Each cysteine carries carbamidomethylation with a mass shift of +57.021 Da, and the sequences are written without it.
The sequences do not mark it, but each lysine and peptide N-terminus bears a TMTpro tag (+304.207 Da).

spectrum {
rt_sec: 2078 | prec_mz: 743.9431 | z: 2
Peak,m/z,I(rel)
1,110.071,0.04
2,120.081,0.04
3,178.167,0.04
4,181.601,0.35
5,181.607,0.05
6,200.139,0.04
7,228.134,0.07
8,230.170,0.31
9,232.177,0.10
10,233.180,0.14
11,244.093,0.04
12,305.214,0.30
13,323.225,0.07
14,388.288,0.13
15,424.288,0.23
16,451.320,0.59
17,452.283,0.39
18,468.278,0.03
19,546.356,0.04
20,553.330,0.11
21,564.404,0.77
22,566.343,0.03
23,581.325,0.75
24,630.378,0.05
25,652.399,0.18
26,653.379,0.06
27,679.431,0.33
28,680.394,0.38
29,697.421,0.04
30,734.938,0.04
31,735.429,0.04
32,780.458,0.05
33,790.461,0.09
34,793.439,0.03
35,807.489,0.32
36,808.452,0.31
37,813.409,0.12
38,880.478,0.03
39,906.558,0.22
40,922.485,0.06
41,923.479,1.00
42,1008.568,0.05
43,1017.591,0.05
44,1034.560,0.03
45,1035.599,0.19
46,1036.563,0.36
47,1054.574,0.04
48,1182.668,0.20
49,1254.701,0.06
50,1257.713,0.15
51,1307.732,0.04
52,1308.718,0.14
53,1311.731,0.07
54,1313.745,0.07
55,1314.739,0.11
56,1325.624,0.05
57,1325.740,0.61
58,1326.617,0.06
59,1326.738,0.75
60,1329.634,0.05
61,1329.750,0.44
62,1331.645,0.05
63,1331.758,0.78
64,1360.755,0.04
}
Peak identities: 451.320 (y1 +K), 564.404 (y2 +L), 679.431 (y3 +D), 807.489 (y4 +Q), 906.558 (y5 +V), 1035.599 (y6 +E), 452.283 (b1 +F), 581.325 (b2 +E), 680.394 (b3 +V), 808.452 (b4 +Q), 923.479 (b5 +D), 1036.563 (b6 +L), 790.461 (y4-NH3), 1017.591 (y6-H2O), 424.288 (a1), 553.330 (a2), 652.399 (a3), 780.458 (a4), 1008.568 (a6), 734.938 (prec-H2O^2), 735.429 (prec-NH3^2), 200.139 (internal VQ-CO), 228.134 (internal VQ), 244.093 (internal QD), 120.081 (imm. F), 305.214 (tag ion)
Assignment: FEVQDLK
Match confidence: confident, 99%
Molecular formula: C56[13C]14H113N11[15N]4O19
Calculated monoisotopic mass: 1485.8688 Da
Mass error: +1.9 ppm
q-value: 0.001
From protein: Cytoplasmic dynein 1 heavy chain 1 (Dync1h1, Q9JHU4)
Protein's organism: Mus musculus
Cleavage: one end was not made by the enzyme
Order not shown by the fragments: none

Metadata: Sample organism: Mus musculus. Enzymatic digestion was performed using trypsin. Acquisition: HCD on Orbitrap Eclipse.